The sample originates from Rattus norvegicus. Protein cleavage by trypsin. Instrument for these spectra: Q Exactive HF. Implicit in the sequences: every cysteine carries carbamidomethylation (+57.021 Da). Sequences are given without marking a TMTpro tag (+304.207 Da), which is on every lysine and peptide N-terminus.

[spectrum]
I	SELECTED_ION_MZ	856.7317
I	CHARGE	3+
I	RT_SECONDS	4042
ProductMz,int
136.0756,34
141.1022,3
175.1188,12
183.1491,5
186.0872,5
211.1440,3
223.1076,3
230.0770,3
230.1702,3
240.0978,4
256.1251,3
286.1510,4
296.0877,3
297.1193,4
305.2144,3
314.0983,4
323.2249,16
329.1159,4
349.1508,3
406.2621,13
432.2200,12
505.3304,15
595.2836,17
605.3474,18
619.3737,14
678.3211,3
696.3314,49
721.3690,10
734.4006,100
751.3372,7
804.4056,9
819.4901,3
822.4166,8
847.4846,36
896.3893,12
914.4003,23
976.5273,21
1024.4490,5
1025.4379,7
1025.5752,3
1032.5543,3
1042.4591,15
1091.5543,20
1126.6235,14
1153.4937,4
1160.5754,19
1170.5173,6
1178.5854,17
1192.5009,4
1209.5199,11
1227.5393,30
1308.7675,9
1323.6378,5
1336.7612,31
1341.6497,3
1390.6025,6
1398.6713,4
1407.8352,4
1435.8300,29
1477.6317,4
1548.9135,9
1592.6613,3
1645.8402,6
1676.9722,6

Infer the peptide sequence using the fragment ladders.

Given a precursor m/z of 856.7317 and a charge of 3+, the neutral mass equals 2567.173 Da.

From the C-terminus, the y series, with water plus one proton (19.018) as its origin:
y1 175.1188: +156.1010 = R
y3 432.2200: +257.1012 = tentatively A + W, or C(+57.02) + P, or E + Q, order unknown
y4 595.2836: +163.0636 = Y
y5 696.3314: +101.0478 = T
y ion 914.4003: +218.0689 = tentatively A + M(+15.99), or M + S, order unknown
y ion 1042.4591: +128.0588 = Q
y ion 1170.5173: +128.0582 = Q
y ion 1227.5393: +57.0220 = G
y ion 1390.6025: +163.0632 = Y
y ion 1477.6317: +87.0292 = S
y ion 1592.6613: +115.0296 = D
From the last y ion to the intact peptide (MH+): 975.52 = an open gap

b series from the N-terminal end, starting value H+ (1.007):
b1 406.2621: +405.2548 = T with the terminal +304.21
b2 505.3304: +99.0683 = V
b3 619.3737: +114.0433 = N
b4 734.4006: +115.0269 = D
b5 847.4846: +113.0840 = L/I
b6 976.5273: +129.0427 = E
b7 1091.5543: +115.0270 = D
b8 1178.5854: +87.0311 = S
b9 1341.6497: +163.0643 = Y
b10 1398.6713: +57.0216 = G

Combined: TVNDLEDSYGQQ[218.0689]TY[257.1012]R. These steps give only the mass of each gap. Mass does not tell L from I, so L stands for either.

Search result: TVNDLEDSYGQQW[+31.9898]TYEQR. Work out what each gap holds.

218.0689 = W[+31.9898] (calculated 218.069)
257.1012 = EQ (calculated 257.101)
Total: 2567.174 Da calculated, 2567.173 Da from the precursor.

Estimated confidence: fairly high
What each peak is: 175.1188 y_1; 432.2200 y_3; 595.2836 y_4; 696.3314 y_5; 914.4003 y_6; 1042.4591 y_7; 1170.5173 y_8; 1227.5393 y_9; 1390.6025 y_10; 1477.6317 y_11; 1592.6613 y_12; 406.2621 b_1; 505.3304 b_2; 619.3737 b_3; 734.4006 b_4; 847.4846 b_5; 976.5273 b_6; 1091.5543 b_7; 1178.5854 b_8; 1341.6497 b_9; 1398.6713 b_10; 286.1510 y_2-NH3; 678.3211 y_5-H2O; 896.3893 y_6-H2O; 1024.4490 y_7-H2O; 1025.4379 y_7-NH3; 1153.4937 y_8-NH3; 1209.5199 y_9-H2O; 1160.5754 b_8-H2O; 1323.6378 b_9-H2O; 819.4901 a_5; 186.0872 int(GQ); 230.0770 int(ND); 349.1508 int(YGQ); 136.0756 imm(Y); 305.2144 intact tag